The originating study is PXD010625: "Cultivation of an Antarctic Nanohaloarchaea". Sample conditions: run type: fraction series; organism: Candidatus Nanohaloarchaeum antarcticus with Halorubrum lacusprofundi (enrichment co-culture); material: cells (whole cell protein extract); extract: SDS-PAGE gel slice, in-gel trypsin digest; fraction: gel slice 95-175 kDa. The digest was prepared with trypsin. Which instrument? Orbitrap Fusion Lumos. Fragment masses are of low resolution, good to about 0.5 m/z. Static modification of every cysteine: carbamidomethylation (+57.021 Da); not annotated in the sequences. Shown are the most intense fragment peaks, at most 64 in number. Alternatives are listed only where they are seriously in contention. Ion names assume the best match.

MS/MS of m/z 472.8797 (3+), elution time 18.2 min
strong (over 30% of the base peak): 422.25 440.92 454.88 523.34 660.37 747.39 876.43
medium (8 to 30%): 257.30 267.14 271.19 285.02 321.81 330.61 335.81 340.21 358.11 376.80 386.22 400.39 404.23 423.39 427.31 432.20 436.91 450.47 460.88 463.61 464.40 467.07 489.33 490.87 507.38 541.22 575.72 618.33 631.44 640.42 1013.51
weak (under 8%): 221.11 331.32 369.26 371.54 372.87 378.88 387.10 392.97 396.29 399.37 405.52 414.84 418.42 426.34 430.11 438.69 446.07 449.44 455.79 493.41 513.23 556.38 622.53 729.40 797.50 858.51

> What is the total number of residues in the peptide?
12 residues in total.

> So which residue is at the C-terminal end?
The residue is arginine (R).

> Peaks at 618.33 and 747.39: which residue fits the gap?
With a residue mass of 129.04, glutamate (E) matches the gap of 129.06.

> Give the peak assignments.
ion	m/z
y4	432.20
y5 +G	489.33
y6 +E	618.33
y7 +E	747.39
y8 +E	876.43
y8^2+	438.69
y9 +H	1013.51
y9^2+	507.38
y10^2+ +H	575.72
y11^2+ +E	640.42
y11^3+	427.31
b2 +HE	267.14
b3 +H	404.23
b4 +H	541.22
b5^2+ +E	335.81
b6^2+ +E	400.39
b8^2+ +EG	493.41
y7-H2O	729.40
y11-H2O^2+	631.44
b3-H2O	386.22
b10-H2O^2+	556.38
a4	513.23
y2-NH3 or b4^2+	271.19
parent-H2O^3+	467.07
b3-H2O 13C	387.10

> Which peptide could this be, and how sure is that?
#1 HEHHEEEGSGLR (confident, 99%)

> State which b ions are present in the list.
b2, b3, b4, b5, b6 and b8.

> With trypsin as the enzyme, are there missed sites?
No missed sites.

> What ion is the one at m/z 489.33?
You are looking at y5 at m/z 489.33, which corresponds to the last 5 residues (GSGLR), charge 1+.

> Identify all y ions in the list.
y4, y5, y6, y7, y8, y9, y10 and y11.